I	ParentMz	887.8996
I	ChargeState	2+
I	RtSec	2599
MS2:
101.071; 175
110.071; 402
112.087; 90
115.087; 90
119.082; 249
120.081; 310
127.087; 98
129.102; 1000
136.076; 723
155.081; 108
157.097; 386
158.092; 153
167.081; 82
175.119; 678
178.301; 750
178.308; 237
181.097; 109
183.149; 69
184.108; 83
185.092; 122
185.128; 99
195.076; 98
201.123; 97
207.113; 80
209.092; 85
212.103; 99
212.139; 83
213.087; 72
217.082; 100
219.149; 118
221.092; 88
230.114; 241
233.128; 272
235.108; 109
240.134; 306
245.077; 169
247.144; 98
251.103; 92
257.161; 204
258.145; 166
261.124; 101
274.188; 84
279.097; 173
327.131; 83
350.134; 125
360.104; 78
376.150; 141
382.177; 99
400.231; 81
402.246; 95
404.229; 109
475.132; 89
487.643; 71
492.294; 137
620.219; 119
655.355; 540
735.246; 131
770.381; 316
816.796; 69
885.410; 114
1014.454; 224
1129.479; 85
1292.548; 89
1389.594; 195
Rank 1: GVTQPYDEDDYAFVR - 99%
Modified residues: none; Mass error: +0.0 ppm; Intensity explained: 72%; Protein's organism: Scylla paramamosain; Residues whose order the peaks leave open: G1-V2, A12-F13
Explained peaks: 129.10 [a2] | 136.08 [immonium Y] | 175.12 [y1] | 655.36 [y5] | 157.10 [b2] | 770.38 [y6] | 120.08 [immonium F] | 240.13 [b3-H2O] | 233.13 [int PY-CO] | 230.11 [int TQ] | 1014.45 [y8] | 257.16 [y2-NH3] | 1389.59 [y11] | 101.07 [immonium Q] | 279.10 [int YD] | 245.08 [int DE] | 258.15 [b3] | 158.09 [y1-NH3] | 376.15 [int PYD] | 492.29 [y4] | 735.25 [int PYDEDD] | 350.13 [int DYA] | 620.22 [int PYDED] | 219.15 [int FV-CO] | 885.41 [y7] | 235.11 [int YA] | 404.23 [y3-NH3] | 261.12 [int PY] | 217.08 [int DE-CO] | 382.18 [int YAF] | 212.10 [int TQ-H2O] | 247.14 [int FV] | 201.12 [int VT] | 251.10 [int YD-CO] | 112.09 [immonium R-NH3] | 475.13 [int DEDD] | 1292.55 [y10] | 1129.48 [y9] | 274.19 [y2] | 207.11 [int YA-CO] | 360.10 [int DED]

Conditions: Organism(s): Scylla paramamosain. Digestion protease: trypsin. Instrument: Orbitrap Fusion Lumos, HCD.